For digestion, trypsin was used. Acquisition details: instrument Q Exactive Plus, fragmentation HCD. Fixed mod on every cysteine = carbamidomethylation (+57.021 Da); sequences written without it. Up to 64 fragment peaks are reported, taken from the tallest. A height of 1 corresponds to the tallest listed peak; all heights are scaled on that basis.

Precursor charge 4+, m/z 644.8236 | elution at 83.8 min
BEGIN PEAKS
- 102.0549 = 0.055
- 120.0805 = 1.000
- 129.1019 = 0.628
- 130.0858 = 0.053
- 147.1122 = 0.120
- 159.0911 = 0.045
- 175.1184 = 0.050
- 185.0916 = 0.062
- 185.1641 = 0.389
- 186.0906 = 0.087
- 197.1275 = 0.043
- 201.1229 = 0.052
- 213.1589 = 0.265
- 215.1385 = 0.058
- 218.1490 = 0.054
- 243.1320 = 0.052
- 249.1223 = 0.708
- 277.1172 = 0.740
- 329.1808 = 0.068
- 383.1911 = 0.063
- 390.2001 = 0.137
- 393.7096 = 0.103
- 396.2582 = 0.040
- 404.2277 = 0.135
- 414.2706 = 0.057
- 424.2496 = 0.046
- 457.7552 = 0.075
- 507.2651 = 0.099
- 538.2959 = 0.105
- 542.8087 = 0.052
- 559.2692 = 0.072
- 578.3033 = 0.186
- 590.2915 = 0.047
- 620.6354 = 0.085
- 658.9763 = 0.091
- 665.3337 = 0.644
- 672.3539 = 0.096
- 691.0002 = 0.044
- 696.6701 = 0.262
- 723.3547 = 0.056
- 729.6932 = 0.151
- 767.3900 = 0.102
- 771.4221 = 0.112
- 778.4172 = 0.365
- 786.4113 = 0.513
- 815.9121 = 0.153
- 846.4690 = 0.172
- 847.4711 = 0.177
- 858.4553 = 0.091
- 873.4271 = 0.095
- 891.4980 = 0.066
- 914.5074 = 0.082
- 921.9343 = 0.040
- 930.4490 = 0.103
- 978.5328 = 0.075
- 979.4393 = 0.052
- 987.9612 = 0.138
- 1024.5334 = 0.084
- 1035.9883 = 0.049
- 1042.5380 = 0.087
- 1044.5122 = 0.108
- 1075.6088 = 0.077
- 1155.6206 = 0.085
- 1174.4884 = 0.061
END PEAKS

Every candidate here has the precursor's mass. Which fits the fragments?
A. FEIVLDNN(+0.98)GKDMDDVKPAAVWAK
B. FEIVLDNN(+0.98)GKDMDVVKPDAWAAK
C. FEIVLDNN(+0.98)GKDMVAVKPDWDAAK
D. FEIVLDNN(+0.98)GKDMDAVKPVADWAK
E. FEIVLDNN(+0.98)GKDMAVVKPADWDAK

Answer D: FEIVLDNN(+0.98)GKDMDAVKPVADWAK. b and y ion matches: 17 for A, 17 for B, 16 for C, 22 for D and 15 for E.

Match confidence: 0.95
Annotated peaks: 102.05 is Imm-E | 120.08 is Imm-F | 129.10 is y1-H2O | 130.09 is y1-NH3 | 147.11 is y1 | 159.09 is Imm-W | 185.16 is int(IV-CO) | 197.13 is int(PV) | 201.12 is y2-NH3 | 213.16 is int(IV) | 215.14 is int(EI-CO) | 218.15 is y2 | 243.13 is int(EI) | 249.12 is a2 | 277.12 is b2 | 383.19 is int(PVAD) | 390.20 is b3 | 393.71 is y7(2+) | 396.26 is int(AVKP) | 404.23 is y3 | 457.76 is y8(2+) | 542.81 is y10(2+) | 590.29 is y5 | 620.64 is y17(3+) | 658.98 is y18(3+) | 696.67 is y19(3+) | 723.35 is y13(2+) | 729.69 is y20(3+) | 767.39 is y21(3+) | 786.41 is y7 | 815.91 is y15(2+) | 873.43 is y16(2+) | 914.51 is y8 | 921.93 is y17-NH3(2+) | 930.45 is y17(2+) | 979.44 is y18-NH3(2+) | 987.96 is y18(2+) | 1035.99 is y19-NH3(2+) | 1044.51 is y19(2+)